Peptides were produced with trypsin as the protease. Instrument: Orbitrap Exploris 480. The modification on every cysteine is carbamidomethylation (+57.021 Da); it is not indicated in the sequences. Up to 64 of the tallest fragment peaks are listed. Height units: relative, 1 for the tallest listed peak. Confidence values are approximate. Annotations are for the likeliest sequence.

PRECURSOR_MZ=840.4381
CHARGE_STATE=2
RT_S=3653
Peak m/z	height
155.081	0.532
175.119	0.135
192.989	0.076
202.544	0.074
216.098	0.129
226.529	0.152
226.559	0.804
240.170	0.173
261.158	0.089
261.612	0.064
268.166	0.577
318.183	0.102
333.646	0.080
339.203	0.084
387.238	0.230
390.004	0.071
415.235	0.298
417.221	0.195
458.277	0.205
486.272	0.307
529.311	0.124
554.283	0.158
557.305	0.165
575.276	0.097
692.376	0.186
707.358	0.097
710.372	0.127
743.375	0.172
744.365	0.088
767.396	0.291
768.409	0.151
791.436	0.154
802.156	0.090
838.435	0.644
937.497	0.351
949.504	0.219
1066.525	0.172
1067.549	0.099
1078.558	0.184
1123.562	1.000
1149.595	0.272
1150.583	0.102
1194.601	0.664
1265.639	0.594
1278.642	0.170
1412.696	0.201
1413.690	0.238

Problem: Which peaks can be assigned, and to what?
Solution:
175.119,y1 +R
417.221,y4 +GAN
554.283,y5 +H
710.372,y7 +GV
767.396,y8 +G
838.435,y9 +A
937.497,y10 +V
1123.562,y12 +GE
1194.601,y13 +A
1265.639,y14 +A
1412.696,y15 +F
155.081,b2 +PG
268.166,b3 +L
415.235,b4 +F
486.272,b5 +A
557.305,b6 +A
743.375,b8 +GE
240.170,a3
387.238,a4
458.277,a5
529.311,a6
318.183,int(GLF)
1413.690,y15 isotope

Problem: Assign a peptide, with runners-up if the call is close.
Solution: PGLFAAGEVAGGVHGANR
How sure: firm

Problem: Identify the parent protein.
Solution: fumarate reductase (NADH) (DAEQUDRAFT_730877, A0A165MPK2, Daedalea quercina), residues 417 to 434; the same sequence is also encoded elsewhere (other genes: 1).

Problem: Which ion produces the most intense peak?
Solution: That peak, m/z 1123.562, is y12: the last 12 residues (GEVAGGVHGANR), charge 1+.